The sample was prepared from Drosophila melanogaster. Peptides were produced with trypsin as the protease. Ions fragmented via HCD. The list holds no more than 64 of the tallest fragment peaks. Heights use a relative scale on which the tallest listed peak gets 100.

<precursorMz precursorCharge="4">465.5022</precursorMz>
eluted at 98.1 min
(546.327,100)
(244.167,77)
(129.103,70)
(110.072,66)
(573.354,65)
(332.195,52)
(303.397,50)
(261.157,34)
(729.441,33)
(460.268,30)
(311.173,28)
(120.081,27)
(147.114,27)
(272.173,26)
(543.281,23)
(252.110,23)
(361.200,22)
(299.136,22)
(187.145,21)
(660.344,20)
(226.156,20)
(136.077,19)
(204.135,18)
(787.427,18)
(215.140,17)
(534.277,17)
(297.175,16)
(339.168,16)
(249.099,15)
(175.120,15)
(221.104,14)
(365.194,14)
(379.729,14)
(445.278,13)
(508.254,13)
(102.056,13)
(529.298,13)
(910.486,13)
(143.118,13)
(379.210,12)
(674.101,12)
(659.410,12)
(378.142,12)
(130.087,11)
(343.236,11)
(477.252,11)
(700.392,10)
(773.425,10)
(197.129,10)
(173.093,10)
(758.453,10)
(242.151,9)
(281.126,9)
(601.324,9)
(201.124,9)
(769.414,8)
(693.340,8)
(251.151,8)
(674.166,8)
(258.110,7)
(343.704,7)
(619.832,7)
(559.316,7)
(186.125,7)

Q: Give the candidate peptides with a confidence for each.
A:
1) LQHELSQLHLMGEVPK (0.99)

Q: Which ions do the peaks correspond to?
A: E immonium = 102.056; H immonium = 110.072; y1-H2O = 129.103; y1-NH3 = 130.087; y1 = 147.114; y2-H2O = 226.156; b2 = 242.151; y2 = 244.167; b5 2+ = 311.173; y3 = 343.236; b3-H2O = 361.200; b3 = 379.210; b4 = 508.254; y5 = 529.298; y11 2+ = 619.832; y6 = 660.344; y7 = 773.425; y8 = 910.486
Apparently also in the isolation window: NHIVHVSPSNLITIAGGK, 4+, precursor 465.02. Ions: y2 = 204.135; b2 = 252.110; y3 = 261.157; y4 = 332.195; b3 = 365.194; y5 = 445.278; y6 = 546.327; b5 = 601.324; y7 = 659.410; b6 = 700.392; b7 = 787.427